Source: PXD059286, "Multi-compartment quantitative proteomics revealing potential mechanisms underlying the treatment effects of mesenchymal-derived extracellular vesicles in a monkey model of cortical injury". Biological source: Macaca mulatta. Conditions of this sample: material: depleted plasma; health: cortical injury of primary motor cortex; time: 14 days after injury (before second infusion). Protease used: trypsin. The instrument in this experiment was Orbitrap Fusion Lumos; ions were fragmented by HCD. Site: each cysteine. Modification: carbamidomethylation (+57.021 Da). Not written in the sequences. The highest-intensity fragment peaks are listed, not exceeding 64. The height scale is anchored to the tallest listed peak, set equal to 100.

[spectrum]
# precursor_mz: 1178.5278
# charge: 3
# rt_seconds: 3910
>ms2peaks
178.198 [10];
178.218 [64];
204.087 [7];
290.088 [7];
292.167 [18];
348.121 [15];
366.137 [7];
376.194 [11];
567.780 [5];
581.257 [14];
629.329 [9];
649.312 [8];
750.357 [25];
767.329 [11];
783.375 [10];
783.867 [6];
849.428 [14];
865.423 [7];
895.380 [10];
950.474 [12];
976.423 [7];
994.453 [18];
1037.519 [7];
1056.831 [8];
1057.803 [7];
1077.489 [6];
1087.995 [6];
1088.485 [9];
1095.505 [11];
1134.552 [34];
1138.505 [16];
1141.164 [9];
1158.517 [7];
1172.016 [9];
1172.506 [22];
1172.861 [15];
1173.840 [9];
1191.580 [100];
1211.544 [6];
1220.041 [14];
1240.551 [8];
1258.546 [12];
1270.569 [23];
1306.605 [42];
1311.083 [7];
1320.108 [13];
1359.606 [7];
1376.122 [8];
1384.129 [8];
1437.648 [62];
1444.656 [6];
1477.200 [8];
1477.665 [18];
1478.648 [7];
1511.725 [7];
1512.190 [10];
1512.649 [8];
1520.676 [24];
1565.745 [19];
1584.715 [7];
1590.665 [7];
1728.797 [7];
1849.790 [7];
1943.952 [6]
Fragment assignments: y3 +NSR at 376.194 | y5 +CI at 649.312 | y6 +T at 750.357 | y7 +V at 849.428 | y8 +T at 950.474 | y9 +S at 1037.519 | y10 +P at 1134.552 | y10++ at 567.780 | y11 +G at 1191.580 | y12 +D at 1306.605 | y13 +M at 1437.648 | y14 +K at 1565.745 | y14++ at 783.375 | y15 +Y at 1728.797 | y19++ at 1087.995 | y20++ +T at 1138.505 | y21++ +Y at 1220.041 | y22++ +T at 1270.569 | y23++ +V at 1320.108 | y24++ +Q at 1384.129 | y27++ +SGE at 1520.676 | y28++ +K at 1584.715 | b5 at 581.257 | b7 +GE at 767.329 | b8 +Q at 895.380 | b9 +V at 994.453 | b10 +T at 1095.505 | b11 +Y at 1258.546 | b12 +T at 1359.606 | b14 +CA at 1590.665 | b20++ at 1172.016 | y21-NH3++ at 1211.544 | y23-H2O++ at 1311.083 | y27-NH3++ at 1512.190 | b3-H2O at 348.121 | b9-H2O at 976.423 | b10-H2O at 1077.489 | b11-H2O at 1240.551 | prec-H2O+++ at 1172.506 | prec-NH3+++ at 1172.861 | int YK at 292.167
Rank 1: DSYKSGEQVTYTCATNYKMDGPSTVTCINSR (confidence 0.99)
Modified residues: only the fixed ones
Chemical formula: C146H229N41O55S3
Precursor error: +2.0 ppm
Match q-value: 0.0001
Observed mass: 3532.562 Da
Order not fixed by the main ion series: D1-Y3, G6-E7, C13-A14, T15-N16, C27-I28, N29-R31